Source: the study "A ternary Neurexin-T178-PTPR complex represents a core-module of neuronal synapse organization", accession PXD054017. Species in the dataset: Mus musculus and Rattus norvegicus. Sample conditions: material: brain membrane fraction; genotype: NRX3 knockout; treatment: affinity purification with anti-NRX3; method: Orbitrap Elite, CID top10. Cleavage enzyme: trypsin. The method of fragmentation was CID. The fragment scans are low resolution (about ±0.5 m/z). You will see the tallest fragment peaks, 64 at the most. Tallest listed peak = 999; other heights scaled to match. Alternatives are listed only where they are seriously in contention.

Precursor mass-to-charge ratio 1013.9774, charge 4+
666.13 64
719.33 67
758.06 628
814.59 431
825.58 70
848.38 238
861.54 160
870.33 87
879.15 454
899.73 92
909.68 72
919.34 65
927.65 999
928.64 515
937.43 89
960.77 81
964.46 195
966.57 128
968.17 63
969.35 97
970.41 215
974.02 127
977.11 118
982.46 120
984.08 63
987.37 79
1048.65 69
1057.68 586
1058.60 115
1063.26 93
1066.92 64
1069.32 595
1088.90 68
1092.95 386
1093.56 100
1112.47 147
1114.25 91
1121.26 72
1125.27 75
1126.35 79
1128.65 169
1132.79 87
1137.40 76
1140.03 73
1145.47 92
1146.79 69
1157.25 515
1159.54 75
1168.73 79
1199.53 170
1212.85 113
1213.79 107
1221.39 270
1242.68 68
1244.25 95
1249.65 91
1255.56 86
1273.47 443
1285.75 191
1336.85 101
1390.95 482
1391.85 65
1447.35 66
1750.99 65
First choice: EAQETC(cam)EPEAQPLEQGAAEEVELPGTEERPVLSSQSK 0.90
Calculated mass: 4051.8804 Da
Precursor mass error: +0.0 ppm
Matched intensity: 64%
From protein: Rho GTPase-activating protein 32 (Arhgap32, Q811P8)
Taxon: Mus musculus
Order not shown by the fragments: E1-E4, T5-C6, P8-A10, P12-L13, E19-V21, E22-L23, P24-K37
Explained peaks:
758.06 y(14)++
879.15 y(16)++
1057.68 y(19)++
1092.95 y(20)++
1128.65 y(21)++
1157.25 y(22)++
1221.39 y(23)++
1285.75 y(24)++
1390.95 y(26)++
927.65 y(26)+++
1069.32 y(30)+++
1199.53 y(33)+++
719.33 b(6)+
848.38 b(7)+
1145.47 b(10)+
1273.47 b(11)+
984.08 y(18)-H2O++
1048.65 y(19)-H2O++
1255.56 b(11)-H2O+
1140.03 b(21)-H2O++
814.59 y(23)+++ or y(15)++
970.41 b(18)++ or y(27)+++
1112.47 y(31)+++ or y(10)-H2O+